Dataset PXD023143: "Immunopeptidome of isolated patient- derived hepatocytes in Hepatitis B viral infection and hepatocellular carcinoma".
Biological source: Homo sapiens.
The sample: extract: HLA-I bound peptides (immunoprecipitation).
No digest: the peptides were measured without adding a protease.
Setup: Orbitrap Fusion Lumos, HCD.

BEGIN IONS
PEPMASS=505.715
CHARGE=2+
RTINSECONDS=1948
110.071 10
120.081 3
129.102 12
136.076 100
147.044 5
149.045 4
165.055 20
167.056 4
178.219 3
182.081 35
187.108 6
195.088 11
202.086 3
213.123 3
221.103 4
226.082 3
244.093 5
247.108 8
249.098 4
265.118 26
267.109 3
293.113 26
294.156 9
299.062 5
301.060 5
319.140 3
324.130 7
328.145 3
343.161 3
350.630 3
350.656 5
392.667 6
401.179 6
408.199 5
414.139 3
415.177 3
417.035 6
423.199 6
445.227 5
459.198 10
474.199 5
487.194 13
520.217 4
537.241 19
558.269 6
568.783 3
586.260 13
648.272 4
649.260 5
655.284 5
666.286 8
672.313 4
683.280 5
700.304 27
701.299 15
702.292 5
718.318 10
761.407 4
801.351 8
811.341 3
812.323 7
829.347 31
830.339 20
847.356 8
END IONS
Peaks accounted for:
110.071 → immonium H
136.076 → immonium Y
182.081 → y1
195.088 → int GH
226.082 → int NE-18
244.093 → int NE
265.118 → a2
293.113 → b2
294.156 → int GHV
324.130 → int EGH
343.161 → int VNE
350.656 → b6^2
408.199 → int GHVN
415.177 → b7^2
423.199 → int EGHV
459.198 → a4
487.194 → b4
558.269 → a5
586.260 → b5
672.313 → a6
683.280 → b6-17
700.304 → b6
718.318 → y6
801.351 → a7
811.341 → b7-18
812.323 → b7-17
829.347 → b7
830.339 → y7-17
847.356 → y7
Top candidate: YEGHVNEY (prob. 0.99)
PTMs: none; Matched intensity: 68%; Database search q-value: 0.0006